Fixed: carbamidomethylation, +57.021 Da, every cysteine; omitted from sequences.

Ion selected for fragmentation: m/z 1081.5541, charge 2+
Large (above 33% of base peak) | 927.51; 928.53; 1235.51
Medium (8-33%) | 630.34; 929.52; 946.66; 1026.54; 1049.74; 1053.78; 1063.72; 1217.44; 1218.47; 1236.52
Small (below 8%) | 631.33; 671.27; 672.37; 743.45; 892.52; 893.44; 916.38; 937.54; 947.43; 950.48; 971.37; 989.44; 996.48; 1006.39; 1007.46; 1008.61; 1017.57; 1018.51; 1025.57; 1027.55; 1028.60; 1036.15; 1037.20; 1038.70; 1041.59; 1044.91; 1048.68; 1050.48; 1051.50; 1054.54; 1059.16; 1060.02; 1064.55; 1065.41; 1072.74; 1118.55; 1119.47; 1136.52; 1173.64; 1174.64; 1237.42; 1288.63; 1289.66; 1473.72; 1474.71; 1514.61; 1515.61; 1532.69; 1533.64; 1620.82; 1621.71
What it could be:
1. ELADIM(+15.99)GQDFVPSIGWLVR (90%)
Modifications: oxidation on M6; Formula: C98H152N24O29S; Error: +2.7 ppm; Explained intensity: 60%; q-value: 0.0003
Identified fragments:
630.34 y5
743.45 y6
927.51 y8
1026.54 y9
1173.64 y10
1288.63 y11
1473.72 y13
1620.82 y14
989.44 b9
1136.52 b10
1235.51 b11
1532.69 b14
671.27 b6-H2O
971.37 b9-H2O
1217.44 b11-H2O
1218.47 b11-NH3
1514.61 b14-H2O
1515.61 b14-NH3
631.33 y5 isotope
928.53 y8 isotope
1027.55 y9 isotope
1174.64 y10 isotope
1236.52 b11 isotope
1289.66 y11 isotope
1533.64 b14 isotope
1621.71 y14 isotope

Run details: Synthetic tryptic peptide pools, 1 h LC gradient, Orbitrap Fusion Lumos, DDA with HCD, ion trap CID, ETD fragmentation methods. Experimental condition: run type: standard; material: synthetic tryptic peptide pool. The fragmentation method was CID. Low-resolution MS/MS; allow 0.5 m/z on fragment masses. Source: synthetic peptides.